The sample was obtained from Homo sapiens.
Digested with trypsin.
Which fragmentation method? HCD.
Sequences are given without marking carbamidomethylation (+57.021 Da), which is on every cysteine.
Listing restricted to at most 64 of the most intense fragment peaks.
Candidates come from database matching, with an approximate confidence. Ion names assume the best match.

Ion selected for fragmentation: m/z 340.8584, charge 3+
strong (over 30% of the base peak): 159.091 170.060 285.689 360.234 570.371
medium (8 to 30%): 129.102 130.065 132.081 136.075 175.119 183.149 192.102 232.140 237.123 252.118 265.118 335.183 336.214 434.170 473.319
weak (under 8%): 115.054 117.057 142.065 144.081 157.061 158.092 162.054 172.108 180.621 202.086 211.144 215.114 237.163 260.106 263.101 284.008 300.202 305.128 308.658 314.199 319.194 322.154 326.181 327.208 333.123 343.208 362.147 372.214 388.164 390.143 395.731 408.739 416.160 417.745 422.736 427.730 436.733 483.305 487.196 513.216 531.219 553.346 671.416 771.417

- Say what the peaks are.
  y1 at 175.119, y2 at 232.140, y3 at 360.234, y3++ at 180.621, y4 at 473.319, y4++ at 237.163, y5 at 570.371, y5++ at 285.689, y6 at 671.416, y6++ at 336.214, y7++ at 417.745, y1-NH3 at 158.092, y2-NH3 at 215.114, y3-NH3 at 343.208, y3-NH3++ at 172.108, y5-NH3 at 553.346, y6-H2O++ at 327.208, y7-H2O++ at 408.739, b6-H2O at 771.417, a2 at 322.154, precursor-NH3+++ at 335.183, int(PI-CO) at 183.149, int(PI) at 211.144, int(YT-CO) at 237.123, int(YT) at 265.118, Y immonium at 136.075, W immonium at 159.091

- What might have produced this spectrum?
  WYTPIKGR
Confidence: near certain, 99%
Lower-ranked matches: none close

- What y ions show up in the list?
  y1, y2, y3, y4, y5, y6 and y7.

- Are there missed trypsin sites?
  1 in total, after K6.